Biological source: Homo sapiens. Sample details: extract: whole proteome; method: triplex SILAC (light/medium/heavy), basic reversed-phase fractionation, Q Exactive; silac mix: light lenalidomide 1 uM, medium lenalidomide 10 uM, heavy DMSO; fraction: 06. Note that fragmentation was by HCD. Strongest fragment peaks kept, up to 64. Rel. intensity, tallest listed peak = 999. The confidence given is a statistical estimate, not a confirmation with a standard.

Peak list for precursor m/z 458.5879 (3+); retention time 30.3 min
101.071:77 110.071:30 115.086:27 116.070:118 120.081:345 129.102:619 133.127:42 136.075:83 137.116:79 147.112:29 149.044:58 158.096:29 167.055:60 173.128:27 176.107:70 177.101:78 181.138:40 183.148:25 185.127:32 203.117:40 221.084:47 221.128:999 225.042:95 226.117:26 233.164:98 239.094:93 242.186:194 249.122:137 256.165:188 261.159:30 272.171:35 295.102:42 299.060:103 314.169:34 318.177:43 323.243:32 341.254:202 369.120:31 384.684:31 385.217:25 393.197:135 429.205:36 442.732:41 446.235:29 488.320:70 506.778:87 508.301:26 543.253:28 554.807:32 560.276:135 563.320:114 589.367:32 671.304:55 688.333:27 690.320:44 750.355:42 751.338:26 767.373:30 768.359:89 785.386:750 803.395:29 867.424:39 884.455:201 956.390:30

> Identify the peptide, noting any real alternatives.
{"TFIKVPQNQNGK": "99%"}

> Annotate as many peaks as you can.
147.112 → y1
318.177 → y3
446.235 → y4
560.276 → y5
688.333 → y6
785.386 → y7
393.197 → y7(2+)
884.455 → y8
442.732 → y8(2+)
506.778 → y9(2+)
563.320 → y10(2+)
249.122 → b2
589.367 → b5
129.102 → y1-H2O
429.205 → y4-NH3
543.253 → y5-NH3
671.304 → y6-NH3
768.359 → y7-NH3
384.684 → y7-NH3(2+)
867.424 → y8-NH3
554.807 → y10-NH3(2+)
221.128 → a2
226.117 → internal-PQ
233.164 → internal-FI-CO
242.186 → internal-IK
261.159 → internal-FI
341.254 → internal-IKV
488.320 → internal-FIKV
101.071 → immonium Q
120.081 → immonium F

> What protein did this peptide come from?
Nucleolin (NCL, P19338), residues 510 to 521.

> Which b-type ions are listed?
b2 and b5.